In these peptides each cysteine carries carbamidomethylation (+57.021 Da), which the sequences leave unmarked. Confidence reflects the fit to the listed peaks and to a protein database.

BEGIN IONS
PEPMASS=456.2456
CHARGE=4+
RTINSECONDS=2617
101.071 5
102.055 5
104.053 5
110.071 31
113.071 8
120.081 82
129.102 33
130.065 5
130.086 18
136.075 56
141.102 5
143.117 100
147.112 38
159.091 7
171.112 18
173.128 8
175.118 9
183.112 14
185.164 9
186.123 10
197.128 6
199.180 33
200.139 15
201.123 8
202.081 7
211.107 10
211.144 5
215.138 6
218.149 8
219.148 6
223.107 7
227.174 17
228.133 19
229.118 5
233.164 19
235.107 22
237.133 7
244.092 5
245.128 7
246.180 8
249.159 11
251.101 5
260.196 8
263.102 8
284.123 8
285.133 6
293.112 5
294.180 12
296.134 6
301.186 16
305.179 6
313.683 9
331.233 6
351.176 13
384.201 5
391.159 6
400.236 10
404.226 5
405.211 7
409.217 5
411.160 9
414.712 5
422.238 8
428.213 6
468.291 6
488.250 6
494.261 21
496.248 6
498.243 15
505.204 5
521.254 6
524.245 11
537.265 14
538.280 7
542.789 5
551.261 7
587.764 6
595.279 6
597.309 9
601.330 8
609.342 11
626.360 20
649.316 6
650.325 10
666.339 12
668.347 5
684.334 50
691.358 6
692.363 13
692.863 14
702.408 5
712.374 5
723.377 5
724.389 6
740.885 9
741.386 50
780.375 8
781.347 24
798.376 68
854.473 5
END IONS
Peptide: GLNVHFVSNIDGTHIAK (99%)
PTMs: none | Molecular formula: C81H128N24O24 | Matched intensity: 38% | Cleavages seen: 9 of 16 | From protein: Glucose-6-phosphate isomerase (LOC116289815, A0A6P8HIW4) | Location: 190-206 | Measured neutral mass: 1820.953 Da | Residues the ladder does not order: G1-L2, N3-F6, V7-N9, G12-T13
Interpreted peaks: 147.112 [y1], 218.149 [y2], 331.233 [y3], 468.291 [y4], 626.360 [y6], 313.683 [y6++], 741.386 [y7], 854.473 [y8], 171.112 [b2], 668.347 [b6], 129.102 [y1-H2O], 130.086 [y1-NH3], 200.139 [y2-H2O], 201.123 [y2-NH3], 723.377 [y7-H2O], 143.117 [a2], 296.134 [int GTH], 351.176 [int NVH], 384.201 [int VHF], 409.217 [int GTHI], 411.160 [int DGTH], 498.243 [int NVHF], 110.071 [imm. H], 120.081 [imm. F]

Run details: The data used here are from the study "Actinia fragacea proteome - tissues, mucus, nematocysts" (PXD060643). The sample analysed here came from Actinia fragacea. Conditions of this sample: material: nematocysts; extract: SDT buffer protein extract, trypsin digest. Digestion enzyme: trypsin. What were the spectra measured on? Q Exactive HF.